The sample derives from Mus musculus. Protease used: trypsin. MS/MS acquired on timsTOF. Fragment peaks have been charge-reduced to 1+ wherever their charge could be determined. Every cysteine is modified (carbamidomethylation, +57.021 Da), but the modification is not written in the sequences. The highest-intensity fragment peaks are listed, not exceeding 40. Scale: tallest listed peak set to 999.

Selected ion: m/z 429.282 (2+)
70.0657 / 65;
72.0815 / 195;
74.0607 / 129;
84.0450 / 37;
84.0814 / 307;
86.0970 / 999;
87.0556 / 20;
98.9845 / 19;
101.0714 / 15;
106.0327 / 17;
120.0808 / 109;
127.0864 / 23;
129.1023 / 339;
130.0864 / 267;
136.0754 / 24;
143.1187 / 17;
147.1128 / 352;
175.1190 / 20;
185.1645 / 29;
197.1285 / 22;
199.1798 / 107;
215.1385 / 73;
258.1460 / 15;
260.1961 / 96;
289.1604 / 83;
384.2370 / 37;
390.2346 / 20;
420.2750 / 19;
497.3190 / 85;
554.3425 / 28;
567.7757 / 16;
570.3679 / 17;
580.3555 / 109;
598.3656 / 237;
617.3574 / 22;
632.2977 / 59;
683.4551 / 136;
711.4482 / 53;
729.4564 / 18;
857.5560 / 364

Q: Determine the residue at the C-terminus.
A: Residue: lysine (K).

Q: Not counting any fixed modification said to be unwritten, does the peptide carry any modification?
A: No.

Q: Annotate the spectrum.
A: 147.1128 is y1; 260.1961 is y2; 384.2370 is b3; 497.3190 is b4; 598.3656 is b5; 711.4482 is b6; 129.1023 is y1-H2O; 130.0864 is y1-NH3; 580.3555 is b5-H2O; 570.3679 is a5; 683.4551 is a6; 420.2750 is prec-H2O++; 857.5560 is prec; 197.1285 is IT-H2O internal; 215.1385 is IT internal; 74.0607 is immonium T; 84.0814 is immonium K-NH3; 86.0970 is immonium L/I; 87.0556 is immonium N

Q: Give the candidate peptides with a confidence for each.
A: LNRITLK
Match confidence: probable, 95%